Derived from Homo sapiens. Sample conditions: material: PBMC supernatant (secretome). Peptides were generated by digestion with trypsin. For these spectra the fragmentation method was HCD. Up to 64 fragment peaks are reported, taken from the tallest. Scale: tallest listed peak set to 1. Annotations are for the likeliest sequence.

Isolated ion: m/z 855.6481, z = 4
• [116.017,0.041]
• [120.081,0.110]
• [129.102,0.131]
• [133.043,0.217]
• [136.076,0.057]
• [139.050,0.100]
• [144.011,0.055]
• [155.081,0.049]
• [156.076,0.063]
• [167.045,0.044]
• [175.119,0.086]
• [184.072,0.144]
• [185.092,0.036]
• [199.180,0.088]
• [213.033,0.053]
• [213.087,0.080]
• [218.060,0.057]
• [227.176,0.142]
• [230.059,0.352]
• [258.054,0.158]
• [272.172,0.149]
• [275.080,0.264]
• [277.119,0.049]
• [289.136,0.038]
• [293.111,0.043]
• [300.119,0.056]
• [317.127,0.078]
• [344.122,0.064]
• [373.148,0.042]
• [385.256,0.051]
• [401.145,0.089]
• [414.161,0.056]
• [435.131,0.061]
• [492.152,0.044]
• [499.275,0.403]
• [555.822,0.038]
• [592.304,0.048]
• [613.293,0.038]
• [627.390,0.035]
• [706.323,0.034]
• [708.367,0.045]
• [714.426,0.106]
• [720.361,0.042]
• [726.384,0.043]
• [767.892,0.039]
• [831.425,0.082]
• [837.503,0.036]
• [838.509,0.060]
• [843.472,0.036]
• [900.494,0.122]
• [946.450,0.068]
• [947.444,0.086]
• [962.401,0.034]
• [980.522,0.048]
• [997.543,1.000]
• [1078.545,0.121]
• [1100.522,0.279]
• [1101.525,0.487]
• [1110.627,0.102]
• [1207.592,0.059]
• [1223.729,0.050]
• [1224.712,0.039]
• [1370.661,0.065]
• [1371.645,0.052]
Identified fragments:
175.12: y1
272.17: y2
385.26: y3
627.39: y5
714.43: y6
843.47: y7
900.49: y8
997.54: y9
499.28: y9^2
1110.63: y10
555.82: y10^2
275.08: b2
980.52: y9-17
258.05: b2-17
133.04: a1
155.08: int GP
185.09: int PD-28
199.18: int LL-28
213.09: int PD
227.18: int LL
277.12: int FE
300.12: int PDS
414.16: int NPDS
613.29: int PGESNK
120.08: immonium F
Call: C[+57.0215]NPDSNSANC[+57.0215]LEEKGPM[+15.9949]FELLPGESNKIPR
How sure: 0.90
PTMs: carbamidomethylation on C1, carbamidomethylation on C10 and oxidation on M17
Bond coverage: 10 of 29
Source protein: Serglycin (SRGN, P10124)
Location: 40-69
Species: Homo sapiens